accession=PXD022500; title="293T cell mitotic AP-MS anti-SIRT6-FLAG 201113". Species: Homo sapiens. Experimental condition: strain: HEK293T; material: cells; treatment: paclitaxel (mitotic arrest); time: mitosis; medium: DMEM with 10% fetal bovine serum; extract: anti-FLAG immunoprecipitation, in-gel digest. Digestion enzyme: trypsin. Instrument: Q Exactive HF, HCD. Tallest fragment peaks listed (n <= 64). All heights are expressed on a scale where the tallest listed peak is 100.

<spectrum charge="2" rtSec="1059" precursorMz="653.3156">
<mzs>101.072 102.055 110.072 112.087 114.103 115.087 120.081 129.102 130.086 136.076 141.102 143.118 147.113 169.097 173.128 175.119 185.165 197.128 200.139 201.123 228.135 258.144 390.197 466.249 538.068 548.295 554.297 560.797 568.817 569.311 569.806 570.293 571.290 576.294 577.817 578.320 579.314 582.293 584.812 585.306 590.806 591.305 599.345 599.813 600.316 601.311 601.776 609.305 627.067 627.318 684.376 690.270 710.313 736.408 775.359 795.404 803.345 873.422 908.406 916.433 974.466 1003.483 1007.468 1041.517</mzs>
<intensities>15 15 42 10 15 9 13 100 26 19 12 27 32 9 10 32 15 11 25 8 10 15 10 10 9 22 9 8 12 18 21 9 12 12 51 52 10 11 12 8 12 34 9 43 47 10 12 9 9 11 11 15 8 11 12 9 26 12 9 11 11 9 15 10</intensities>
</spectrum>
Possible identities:
* TC(+57.02)H(+57.02)SFIINEK (less likely)
* (+57.02)-TC(+57.02)HSFIINEK (less likely)
The site of the modification is ambiguous.
Precursor neutral mass: 1304.617 Da
Fragment ions (top candidate): y1 +K = 147.113; y3 +NE = 390.197; b5 = 690.270; b6 +I = 803.345; b7 +I = 916.433; y1-H2O = 129.102; y1-NH3 = 130.086; y2-H2O = 258.144; y5-NH3 = 599.345; a6 = 775.359; immonium E = 102.055; immonium H = 110.072; immonium F = 120.081